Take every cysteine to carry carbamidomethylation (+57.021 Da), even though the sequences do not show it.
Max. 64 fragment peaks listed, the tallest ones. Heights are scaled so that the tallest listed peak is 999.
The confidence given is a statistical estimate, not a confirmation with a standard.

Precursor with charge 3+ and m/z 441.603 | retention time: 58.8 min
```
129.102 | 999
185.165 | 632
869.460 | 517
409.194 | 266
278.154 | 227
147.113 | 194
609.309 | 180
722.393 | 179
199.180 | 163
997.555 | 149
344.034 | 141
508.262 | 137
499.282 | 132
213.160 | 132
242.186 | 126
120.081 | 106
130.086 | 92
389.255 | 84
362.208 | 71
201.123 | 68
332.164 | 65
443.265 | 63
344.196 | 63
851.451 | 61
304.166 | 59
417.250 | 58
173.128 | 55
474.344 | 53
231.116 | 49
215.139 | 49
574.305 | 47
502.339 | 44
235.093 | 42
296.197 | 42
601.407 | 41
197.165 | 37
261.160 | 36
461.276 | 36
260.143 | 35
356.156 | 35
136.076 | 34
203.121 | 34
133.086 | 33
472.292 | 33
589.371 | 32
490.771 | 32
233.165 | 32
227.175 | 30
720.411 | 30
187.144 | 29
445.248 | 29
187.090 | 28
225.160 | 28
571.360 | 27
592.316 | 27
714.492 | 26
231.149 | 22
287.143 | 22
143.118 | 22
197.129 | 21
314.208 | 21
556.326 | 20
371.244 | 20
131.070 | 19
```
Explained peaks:
147.113 → y1 +K
278.154 → y2 +M
409.194 → y3 +M
508.262 → y4 +V
609.309 → y5 +T
722.393 → y6 +L
869.460 → y7 +F
997.555 → y8 +K
499.282 → y8^2
213.160 → b2 +VI
601.407 → b5 +IKF
714.492 → b6 +L
129.102 → y1-H2O
130.086 → y1-NH3
260.143 → y2-H2O
851.451 → y7-H2O
490.771 → y8-NH3^2
185.165 → a2
173.128 → internal TV-CO
187.144 → internal LT-CO
197.129 → internal LT-H2O
199.180 → internal II-CO
201.123 → internal TV
203.121 → internal VM-CO
215.139 → internal LT
227.175 → internal II
231.116 → internal VM
233.165 → internal FL-CO
242.186 → internal IK
261.160 → internal FL
296.197 → internal LTV-H2O
314.208 → internal LTV
332.164 → internal TVM
344.196 → internal FLT-H2O
362.208 → internal FLT
389.255 → internal IKF
445.248 → internal LTVM
461.276 → internal FLTV
502.339 → internal IIKF
120.081 → Imm-F
Best match: VIIKFLTVMMK
ID confidence: 99%
Other contenders: nothing close
PTMs: none; Elemental formula: C63H111N13O13S2; Calculated mass: 1321.7866 Da; Explained intensity: 85%; Cleavages seen: 9 of 10; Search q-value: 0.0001; Stretches of unproven order: V1-I2

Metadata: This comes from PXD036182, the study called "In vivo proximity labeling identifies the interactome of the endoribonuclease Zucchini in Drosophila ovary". Species: Drosophila melanogaster. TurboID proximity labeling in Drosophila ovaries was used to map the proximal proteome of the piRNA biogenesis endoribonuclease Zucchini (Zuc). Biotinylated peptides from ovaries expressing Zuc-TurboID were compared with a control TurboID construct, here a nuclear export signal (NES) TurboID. The sample: material: ovary; genotype: transgenic Zucchini-TurboID; treatment: bait: Zucchini-TurboID; extract: streptavidin-enriched biotinylated peptides. The digest was prepared with trypsin. These are HCD spectra acquired on Orbitrap Eclipse.